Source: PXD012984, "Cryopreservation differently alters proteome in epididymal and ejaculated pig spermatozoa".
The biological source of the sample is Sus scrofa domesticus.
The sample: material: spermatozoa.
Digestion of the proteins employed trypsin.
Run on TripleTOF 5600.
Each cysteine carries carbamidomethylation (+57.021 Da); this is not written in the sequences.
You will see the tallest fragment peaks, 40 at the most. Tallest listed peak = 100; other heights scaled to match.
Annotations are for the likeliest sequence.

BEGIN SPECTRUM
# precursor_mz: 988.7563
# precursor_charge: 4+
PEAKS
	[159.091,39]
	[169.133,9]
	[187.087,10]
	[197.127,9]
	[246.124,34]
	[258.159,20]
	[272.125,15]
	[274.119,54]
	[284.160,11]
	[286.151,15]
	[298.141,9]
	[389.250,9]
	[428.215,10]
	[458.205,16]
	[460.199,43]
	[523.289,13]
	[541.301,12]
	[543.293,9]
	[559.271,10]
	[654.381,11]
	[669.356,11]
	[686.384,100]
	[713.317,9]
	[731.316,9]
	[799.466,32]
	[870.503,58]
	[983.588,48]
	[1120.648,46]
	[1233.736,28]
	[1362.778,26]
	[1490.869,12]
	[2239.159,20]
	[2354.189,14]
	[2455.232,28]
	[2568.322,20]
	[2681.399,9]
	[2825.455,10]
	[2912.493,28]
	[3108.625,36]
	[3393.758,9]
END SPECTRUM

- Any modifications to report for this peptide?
  None to report.

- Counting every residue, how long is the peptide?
  A total of 35 residues.

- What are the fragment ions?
  y3 at 389.250, y6 at 686.384, y7 at 799.466, y8 at 870.503, y9 at 983.588, y10 at 1120.648, y11 at 1233.736, y12 at 1362.778, y13 at 1490.869, y19 at 2239.159, y20 at 2354.189, y21 at 2455.232, y22 at 2568.322, y23 at 2681.399, y25 at 2825.455, y26 at 2912.493, y28 at 3108.625, y31 at 3393.758, b2 at 274.119, b3 at 460.199, b4 at 559.271, b6 at 731.316, y2-H2O at 258.159, y6-NH3 at 669.356, a2 at 246.124, PV-CO internal at 169.133, PV internal at 197.127, VGD internal at 272.125, PVS internal at 284.160, PAE internal at 298.141, PVSGS internal at 428.215, WVGD internal at 458.205, PVSGSL internal at 541.301, immonium W at 159.091

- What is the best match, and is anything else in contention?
    SWWVGDIPVSGSLLTDWSQDTMKELHLAIPAEITR | 99%